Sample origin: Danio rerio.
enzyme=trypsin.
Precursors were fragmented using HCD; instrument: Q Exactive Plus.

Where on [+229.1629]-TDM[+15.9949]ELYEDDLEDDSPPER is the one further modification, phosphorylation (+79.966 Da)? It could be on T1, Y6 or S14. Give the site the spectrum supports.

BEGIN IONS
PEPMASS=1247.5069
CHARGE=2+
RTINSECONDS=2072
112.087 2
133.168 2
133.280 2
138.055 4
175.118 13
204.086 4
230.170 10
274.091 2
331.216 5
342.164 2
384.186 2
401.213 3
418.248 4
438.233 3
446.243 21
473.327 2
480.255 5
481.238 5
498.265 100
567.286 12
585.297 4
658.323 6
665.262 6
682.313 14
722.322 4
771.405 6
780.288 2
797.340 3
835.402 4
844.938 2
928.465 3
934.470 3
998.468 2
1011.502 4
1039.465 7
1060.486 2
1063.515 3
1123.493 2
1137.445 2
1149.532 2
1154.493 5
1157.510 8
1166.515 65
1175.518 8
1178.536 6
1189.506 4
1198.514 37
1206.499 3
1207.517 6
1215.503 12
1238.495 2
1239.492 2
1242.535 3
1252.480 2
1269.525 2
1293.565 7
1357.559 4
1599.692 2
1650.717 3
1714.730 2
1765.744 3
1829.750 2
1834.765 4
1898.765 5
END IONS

The fragment evidence, y5 at 665.262, b8 at 1242.535 and b9 at 1357.559, agrees with S14 but not with Y6. Ion(s) b1 at 331.216, b2 at 446.243 and y5 at 665.262: match for S14, no match for T1. The site is S14, and the peptide is written [+229.1629]-TDM[+15.9949]ELYEDDLEDDS[+79.9663]PPER.

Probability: 99%
Fragment matches: 498.27 is y4, 1198.51 is parent-H3PO4(2+), 446.24 is b2, 682.31 is y6-H3PO4, 175.12 is y1, 1215.50 is parent-CH4SO(2+), 567.29 is y5-H3PO4, 230.17 is cleaved tag, 1293.57 is b9-CH4SO, 1039.47 is y9-H3PO4, 658.32 is b4-CH4SO, 1178.54 is b8-CH4SO, 771.41 is b5-CH4SO, 665.26 is y5, 481.24 is y4-NH3, 1154.49 is y10-H3PO4, 480.26 is y4-H2O, 331.22 is b1, 1898.77 is b14-H3PO4, 418.25 is a2, 722.32 is b4, 1357.56 is b9, 835.40 is b5, 934.47 is b6-CH4SO, 1765.74 is b13-CH4SO, 1650.72 is b12-CH4SO, 1063.52 is b7-CH4SO, 401.21 is y3, 1242.54 is b8, 797.34 is y7-H3PO4, 384.19 is y3-NH3, 1252.48 is y10, 1137.45 is y9, 780.29 is y6, 998.47 is b6, 1714.73 is b12, 1829.75 is b13, 1238.50 is parent-H2O(2+), 1269.53 is y11-H3PO4, 1599.69 is b11, 112.09 is Imm-R-NH3